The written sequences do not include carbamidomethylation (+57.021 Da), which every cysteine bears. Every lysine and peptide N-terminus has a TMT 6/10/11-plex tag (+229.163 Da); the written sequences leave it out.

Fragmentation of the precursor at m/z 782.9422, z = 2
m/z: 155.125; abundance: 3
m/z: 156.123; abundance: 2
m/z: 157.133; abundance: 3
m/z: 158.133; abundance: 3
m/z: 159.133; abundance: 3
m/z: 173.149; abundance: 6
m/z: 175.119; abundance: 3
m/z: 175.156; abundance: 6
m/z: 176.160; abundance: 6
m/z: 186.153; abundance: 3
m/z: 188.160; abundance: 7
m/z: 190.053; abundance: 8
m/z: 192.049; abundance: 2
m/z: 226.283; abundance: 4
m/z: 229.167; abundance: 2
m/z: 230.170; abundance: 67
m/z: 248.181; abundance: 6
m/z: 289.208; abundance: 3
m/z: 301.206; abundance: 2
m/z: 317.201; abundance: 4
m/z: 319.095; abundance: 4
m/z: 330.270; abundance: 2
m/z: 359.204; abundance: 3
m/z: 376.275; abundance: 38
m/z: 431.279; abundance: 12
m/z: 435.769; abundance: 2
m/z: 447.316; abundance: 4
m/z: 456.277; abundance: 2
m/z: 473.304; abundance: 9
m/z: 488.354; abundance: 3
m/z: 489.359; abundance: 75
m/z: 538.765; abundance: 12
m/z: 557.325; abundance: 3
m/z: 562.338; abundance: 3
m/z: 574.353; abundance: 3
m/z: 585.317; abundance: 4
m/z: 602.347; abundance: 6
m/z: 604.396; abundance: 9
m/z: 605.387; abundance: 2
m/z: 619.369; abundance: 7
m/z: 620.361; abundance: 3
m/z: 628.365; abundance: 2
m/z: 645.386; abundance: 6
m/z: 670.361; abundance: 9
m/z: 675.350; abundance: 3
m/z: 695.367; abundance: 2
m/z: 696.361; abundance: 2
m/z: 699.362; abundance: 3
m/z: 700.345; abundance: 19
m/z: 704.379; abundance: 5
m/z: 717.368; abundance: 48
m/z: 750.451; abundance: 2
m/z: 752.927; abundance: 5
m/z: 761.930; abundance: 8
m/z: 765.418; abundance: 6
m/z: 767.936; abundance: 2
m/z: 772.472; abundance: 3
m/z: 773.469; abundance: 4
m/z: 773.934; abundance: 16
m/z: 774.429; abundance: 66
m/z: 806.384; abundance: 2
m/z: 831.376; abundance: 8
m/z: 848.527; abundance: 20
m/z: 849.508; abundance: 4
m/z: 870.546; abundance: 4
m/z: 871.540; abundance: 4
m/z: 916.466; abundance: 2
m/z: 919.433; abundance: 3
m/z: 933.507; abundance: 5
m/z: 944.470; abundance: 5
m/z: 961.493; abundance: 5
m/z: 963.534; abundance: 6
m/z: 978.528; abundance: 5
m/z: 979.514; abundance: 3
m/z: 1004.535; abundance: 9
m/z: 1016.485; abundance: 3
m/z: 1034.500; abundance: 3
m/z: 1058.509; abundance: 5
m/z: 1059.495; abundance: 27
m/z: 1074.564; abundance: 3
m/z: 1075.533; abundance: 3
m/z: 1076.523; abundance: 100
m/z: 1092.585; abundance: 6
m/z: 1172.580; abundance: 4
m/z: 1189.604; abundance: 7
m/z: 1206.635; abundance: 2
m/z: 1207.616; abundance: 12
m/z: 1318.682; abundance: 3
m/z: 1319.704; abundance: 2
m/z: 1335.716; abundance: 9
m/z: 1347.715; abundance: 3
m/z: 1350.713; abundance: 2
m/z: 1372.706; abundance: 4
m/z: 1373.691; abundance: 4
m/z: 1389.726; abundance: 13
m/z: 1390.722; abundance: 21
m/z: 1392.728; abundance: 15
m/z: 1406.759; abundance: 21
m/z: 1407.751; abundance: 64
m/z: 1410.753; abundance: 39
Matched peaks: y1+ (376.275), y2+ (489.359), y3+ (604.396), y6+ (963.534), y7+ (1092.585), b1+ (317.201), b2+ (473.304), b3+ (602.347), b4+ (717.368), b6+ (961.493), b7+ (1076.523), b7++ (538.765), b8+ (1189.604), y7-H2O+ (1074.564), b2-NH3+ (456.277), b3-NH3+ (585.317), b4-H2O+ (699.362), b4-NH3+ (700.345), b5-NH3+ (831.376), b6-NH3+ (944.470), b7-H2O+ (1058.509), b7-NH3+ (1059.495), b8-NH3+ (1172.580), a1+ (289.208), a3+ (574.353), a6+ (933.507), p-H2O++ (773.934), p-NH3++ (774.429), intact tag (230.170)
First choice: SREDMIDIK
Confidence in the match: 0.99
Modifications: only the fixed ones; Elemental formula: C61[13C]8H119N15[15N]2O21S; Calculated mass: 1563.8696 Da; Error: +0.1 ppm; Matched intensity: 55%; Bonds covered: 7 of 8; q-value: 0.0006; Organism: Homo sapiens; Measured neutral mass: 1563.870 Da

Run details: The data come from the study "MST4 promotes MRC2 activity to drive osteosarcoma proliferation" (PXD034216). The sample was taken from Homo sapiens. The sample: strain: SaOS-2; material: osteosarcoma cells; tmt mix: MST4 overexpression and empty vector control, three replicates each. Cleavage enzyme: trypsin. Which instrument and fragmentation? Orbitrap Fusion and HCD.